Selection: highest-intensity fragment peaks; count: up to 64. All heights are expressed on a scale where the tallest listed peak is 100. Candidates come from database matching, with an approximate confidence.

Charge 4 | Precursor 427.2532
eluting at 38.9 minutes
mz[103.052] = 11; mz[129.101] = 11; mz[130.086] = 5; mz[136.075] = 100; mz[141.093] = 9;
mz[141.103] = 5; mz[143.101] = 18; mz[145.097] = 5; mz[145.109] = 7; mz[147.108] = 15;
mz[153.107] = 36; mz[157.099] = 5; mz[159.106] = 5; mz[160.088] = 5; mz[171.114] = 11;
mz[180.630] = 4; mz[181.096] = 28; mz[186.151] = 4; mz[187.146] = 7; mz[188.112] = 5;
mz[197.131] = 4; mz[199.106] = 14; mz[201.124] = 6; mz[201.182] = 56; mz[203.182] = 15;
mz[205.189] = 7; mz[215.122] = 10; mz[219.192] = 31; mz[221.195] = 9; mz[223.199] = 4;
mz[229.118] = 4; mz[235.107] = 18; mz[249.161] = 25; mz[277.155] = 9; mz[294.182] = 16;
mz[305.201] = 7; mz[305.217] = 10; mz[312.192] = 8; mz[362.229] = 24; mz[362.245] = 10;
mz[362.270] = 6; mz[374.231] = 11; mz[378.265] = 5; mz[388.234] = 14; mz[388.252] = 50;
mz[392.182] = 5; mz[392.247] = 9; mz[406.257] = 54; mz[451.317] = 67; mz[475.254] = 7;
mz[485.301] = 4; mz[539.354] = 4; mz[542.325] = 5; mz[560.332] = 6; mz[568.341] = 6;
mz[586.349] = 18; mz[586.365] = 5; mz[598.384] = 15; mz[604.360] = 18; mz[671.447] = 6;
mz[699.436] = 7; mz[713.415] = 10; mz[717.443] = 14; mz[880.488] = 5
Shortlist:
1) [iTRAQ8plex]-TPTLYLDFK[iTRAQ8plex] (99%)
Molecular formula: C67[13C]14H128N16[15N]2O21 | Mass error: -4.4 ppm | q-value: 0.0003 | Measured neutral mass: 1704.984 Da | Order not shown by the fragments: P2-T3, Y5-L6
Ions assigned:
mz,ion
136.075,imm(Y)
294.182,int(PTL-H2O)
312.192,int(PTL)
378.265,a1
392.182,int(YLD)
406.257,b1
451.317,y1
475.254,int(PTLY)
485.301,b2-H2O
586.349,b3-H2O
598.384,y2
604.360,b3
699.436,b4-H2O
713.415,y3
717.443,b4

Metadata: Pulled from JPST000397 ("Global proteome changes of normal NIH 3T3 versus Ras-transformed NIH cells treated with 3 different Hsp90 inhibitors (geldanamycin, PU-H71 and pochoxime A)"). The sample comes from Mus musculus. Sample details: material: cultured fibroblast cells; time: 24 h treatment; medium: DMEM with 10% fetal bovine serum; mixed in run: normal NIH-3T3 and Ras-transformed NIH-3T3 cells treated with vehicle (DMSO), geldanamycin, PU-H71 or pochoxime A. Cleavage enzyme: trypsin. The peptides were measured on TripleTOF 5600.